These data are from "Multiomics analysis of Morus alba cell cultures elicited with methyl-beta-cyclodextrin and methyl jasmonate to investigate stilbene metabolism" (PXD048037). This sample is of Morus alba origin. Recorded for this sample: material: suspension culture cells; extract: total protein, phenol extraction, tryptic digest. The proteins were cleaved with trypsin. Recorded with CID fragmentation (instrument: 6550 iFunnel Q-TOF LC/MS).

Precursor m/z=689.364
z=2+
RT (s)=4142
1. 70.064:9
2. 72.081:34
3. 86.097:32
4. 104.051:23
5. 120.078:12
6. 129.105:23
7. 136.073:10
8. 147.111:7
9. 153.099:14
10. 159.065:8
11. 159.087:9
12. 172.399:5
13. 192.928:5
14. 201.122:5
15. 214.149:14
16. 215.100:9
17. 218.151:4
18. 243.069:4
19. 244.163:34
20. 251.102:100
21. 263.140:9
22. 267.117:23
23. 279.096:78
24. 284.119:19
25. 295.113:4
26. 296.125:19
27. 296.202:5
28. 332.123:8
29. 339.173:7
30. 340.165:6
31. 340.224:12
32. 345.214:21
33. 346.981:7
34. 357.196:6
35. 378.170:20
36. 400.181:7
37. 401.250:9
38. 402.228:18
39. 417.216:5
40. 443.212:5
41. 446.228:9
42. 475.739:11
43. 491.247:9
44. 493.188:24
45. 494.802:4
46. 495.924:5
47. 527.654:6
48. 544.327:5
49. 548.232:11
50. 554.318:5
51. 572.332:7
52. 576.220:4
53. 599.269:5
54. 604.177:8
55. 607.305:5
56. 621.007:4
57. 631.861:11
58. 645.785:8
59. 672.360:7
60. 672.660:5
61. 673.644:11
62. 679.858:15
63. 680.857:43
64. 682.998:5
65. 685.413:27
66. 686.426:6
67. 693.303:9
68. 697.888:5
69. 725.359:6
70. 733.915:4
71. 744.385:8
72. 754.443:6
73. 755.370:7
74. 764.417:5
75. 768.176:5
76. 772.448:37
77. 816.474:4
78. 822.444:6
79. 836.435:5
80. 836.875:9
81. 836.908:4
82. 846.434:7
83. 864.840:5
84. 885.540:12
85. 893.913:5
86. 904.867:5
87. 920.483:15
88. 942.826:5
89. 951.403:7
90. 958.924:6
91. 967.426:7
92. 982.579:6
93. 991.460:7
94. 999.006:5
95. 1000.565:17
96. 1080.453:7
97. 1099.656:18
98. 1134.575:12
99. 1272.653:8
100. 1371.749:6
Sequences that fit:
#1 DYVDISIAVGTPK, probability 99%
Modified residues: none
Molecular formula: C62H100N14O21
Calculated monoisotopic mass: 1376.7187 Da
Bond coverage: 11 of 12
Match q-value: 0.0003
Source protein: dihydrolipoyllysine-residue succinyltransferase (L484_011938, W9R4B7)
Protein positions: 284-296
Order taken from the database: A8-V9
Fragment assignments: immonium P at 70.064, immonium V at 72.081, immonium L/I at 86.097, immonium Y at 136.073, y1 at 147.111, IS internal at 201.122, VD internal at 215.100, y2 at 244.163, a2 at 251.102, b2 at 279.096, y3 at 345.214, b3 at 378.170, y4 at 402.228, YVDI internal at 491.247, b4 at 493.188, y6-H2O at 554.318, y6 at 572.332, y12^2 at 631.861, parent-NH3^2 at 680.857, y7 at 685.413, b6 at 693.303, y8-H2O at 754.443, y8 at 772.448, y9 at 885.540, y10 at 1000.565, y11 at 1099.656, b11 at 1134.575